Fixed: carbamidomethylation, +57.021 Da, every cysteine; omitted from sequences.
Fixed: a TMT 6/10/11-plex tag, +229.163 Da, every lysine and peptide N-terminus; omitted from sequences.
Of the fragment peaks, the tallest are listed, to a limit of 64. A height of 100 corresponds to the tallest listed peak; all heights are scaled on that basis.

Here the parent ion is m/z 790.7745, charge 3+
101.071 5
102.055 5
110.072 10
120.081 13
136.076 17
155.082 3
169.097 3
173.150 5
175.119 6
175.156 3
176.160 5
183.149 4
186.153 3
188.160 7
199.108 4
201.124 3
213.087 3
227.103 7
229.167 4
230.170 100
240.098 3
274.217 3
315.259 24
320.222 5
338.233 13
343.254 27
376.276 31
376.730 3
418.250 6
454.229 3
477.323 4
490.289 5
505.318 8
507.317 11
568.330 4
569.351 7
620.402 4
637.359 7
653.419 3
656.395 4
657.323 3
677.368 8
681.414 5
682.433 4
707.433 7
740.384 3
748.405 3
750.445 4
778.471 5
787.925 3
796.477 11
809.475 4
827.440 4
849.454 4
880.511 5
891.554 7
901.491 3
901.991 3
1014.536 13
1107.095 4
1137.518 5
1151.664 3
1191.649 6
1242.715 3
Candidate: LPELNPAERDDLASIMK (confidence 99%)
Modifications: only the fixed ones | Molecular formula: C98[13C]8H178N24[15N]2O32S | Calculated mass: 2369.3030 Da | Precursor mass error: -0.6 ppm | Bonds covered: 10 of 16 | Organism: Mus musculus | Observed mass: 2369.302 Da
Annotation: 102.055 imm(E), 230.170 intact tag, 315.259 a1, 343.254 b1, 376.276 y1, 454.229 internal PELN, 490.289 y2-NH3, 507.317 y2, 569.351 b3, 620.402 y3, 682.433 b4, 707.433 y4, 740.384 b11(2+), 778.471 y5, 787.925 y12(2+), 796.477 b5, 891.554 y6, 901.491 y14(2+), 901.991 y14(2+) M+1, 1014.536 y16(2+)

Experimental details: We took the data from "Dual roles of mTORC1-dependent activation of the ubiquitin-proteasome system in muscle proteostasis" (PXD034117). The sample was prepared from Mus musculus. Experimental condition: material: skeletal muscle. Protein cleavage by trypsin. Measured on Q Exactive HF.